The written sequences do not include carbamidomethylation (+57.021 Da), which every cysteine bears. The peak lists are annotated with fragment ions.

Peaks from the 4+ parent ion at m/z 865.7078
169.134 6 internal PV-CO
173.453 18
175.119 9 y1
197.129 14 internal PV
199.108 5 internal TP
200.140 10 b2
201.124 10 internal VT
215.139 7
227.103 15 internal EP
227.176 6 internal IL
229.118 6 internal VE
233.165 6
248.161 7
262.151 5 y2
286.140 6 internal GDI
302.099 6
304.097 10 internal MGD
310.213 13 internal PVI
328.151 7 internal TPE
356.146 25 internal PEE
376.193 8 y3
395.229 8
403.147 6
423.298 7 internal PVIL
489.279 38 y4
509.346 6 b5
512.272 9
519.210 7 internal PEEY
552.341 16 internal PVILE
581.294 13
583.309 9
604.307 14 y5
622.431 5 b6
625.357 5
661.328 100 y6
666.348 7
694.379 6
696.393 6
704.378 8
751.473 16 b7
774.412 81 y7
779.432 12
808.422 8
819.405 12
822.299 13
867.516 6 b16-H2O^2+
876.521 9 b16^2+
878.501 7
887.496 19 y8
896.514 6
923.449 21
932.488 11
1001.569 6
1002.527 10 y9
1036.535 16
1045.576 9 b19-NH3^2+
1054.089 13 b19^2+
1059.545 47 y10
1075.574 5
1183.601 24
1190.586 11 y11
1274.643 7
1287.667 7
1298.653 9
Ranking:
- AKPVILEPVFKVEVTTPEEYMGDIIGDLNSR (0.99)
Chemical formula: C156H251N37O49S
Theoretical neutral mass: 3458.8007 Da
Error: +0.4 ppm
Intensity explained: 67%
Bonds covered: 17 of 30
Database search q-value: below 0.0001
From protein: Elongation factor G (fusA, Q8R602)
Protein's organism: Fusobacterium nucleatum

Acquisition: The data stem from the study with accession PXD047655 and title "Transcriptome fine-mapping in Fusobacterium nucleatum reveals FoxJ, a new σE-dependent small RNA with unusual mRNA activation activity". The origin of the sample is Fusobacterium nucleatum subsp. nucleatum ATCC 23726. Sample conditions: strain: ATCC 23726; material: cells; genome: NZ_CP028109.1. The peptides come from proteins digested with trypsin. Which instrument and fragmentation? Orbitrap Fusion and HCD.